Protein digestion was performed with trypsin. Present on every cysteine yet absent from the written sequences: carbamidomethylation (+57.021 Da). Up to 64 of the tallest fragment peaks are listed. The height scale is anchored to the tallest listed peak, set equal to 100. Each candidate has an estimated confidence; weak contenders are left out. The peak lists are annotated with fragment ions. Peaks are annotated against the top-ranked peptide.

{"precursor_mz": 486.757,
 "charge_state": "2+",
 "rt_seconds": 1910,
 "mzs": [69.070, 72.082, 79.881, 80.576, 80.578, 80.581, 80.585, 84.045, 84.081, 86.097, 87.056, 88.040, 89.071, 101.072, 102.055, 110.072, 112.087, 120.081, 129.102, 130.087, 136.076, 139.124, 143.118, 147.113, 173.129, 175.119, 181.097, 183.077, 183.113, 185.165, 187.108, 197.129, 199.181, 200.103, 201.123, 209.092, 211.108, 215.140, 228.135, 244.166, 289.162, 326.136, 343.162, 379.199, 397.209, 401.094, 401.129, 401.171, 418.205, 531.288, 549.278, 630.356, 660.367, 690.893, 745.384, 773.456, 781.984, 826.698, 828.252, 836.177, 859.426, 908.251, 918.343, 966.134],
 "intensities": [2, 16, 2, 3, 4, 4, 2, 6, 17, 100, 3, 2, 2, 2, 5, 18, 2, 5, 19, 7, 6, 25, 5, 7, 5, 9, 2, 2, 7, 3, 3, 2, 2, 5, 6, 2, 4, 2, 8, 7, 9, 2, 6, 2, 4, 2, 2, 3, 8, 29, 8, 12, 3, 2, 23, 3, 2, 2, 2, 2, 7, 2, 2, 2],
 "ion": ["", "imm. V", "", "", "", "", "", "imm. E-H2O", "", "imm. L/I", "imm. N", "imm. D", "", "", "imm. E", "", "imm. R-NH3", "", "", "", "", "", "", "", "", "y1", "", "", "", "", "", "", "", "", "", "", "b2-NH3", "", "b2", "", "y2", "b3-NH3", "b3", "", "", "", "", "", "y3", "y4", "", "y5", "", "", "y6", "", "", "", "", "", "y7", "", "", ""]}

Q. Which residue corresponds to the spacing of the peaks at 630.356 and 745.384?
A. The gap is 115.028, which matches aspartate (D), residue mass 115.027.

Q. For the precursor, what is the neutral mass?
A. That works out to 971.499 Da: (m/z − 1.00728) × 2.

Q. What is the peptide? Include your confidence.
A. LNDVLENR, 0.99

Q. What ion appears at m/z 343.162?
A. At m/z 343.162 the ion is b3, which denotes the first 3 residues (LND), charge 1+.

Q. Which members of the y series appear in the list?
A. y1, y2, y3, y4, y5, y6 and y7.

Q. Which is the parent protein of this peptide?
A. Probable ATP-dependent RNA helicase DDX23 (G4V9R1), residues 501 to 508 (not unique: other genes encoding it, 1).

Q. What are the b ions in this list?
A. b2 and b3.